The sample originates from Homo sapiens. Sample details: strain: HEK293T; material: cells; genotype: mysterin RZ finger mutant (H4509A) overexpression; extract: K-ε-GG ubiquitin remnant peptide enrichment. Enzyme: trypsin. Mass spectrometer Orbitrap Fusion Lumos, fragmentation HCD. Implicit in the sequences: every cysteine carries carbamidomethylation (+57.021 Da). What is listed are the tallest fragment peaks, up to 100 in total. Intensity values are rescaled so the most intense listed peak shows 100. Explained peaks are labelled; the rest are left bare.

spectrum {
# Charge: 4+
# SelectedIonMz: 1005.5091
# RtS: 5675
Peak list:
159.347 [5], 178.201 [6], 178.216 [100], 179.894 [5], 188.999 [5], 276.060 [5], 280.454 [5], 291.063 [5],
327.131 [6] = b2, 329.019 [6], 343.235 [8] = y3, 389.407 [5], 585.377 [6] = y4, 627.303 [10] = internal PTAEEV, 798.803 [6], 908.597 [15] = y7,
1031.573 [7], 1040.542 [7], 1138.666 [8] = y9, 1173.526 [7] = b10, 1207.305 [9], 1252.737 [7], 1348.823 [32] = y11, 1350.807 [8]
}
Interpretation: YYPTAEEVYGPEVETIVQEEDTQPLTEPIIK(+114.04)PVK
Confidence: 0.60
Also possible: none in contention
Observed mass: 4018.007 Da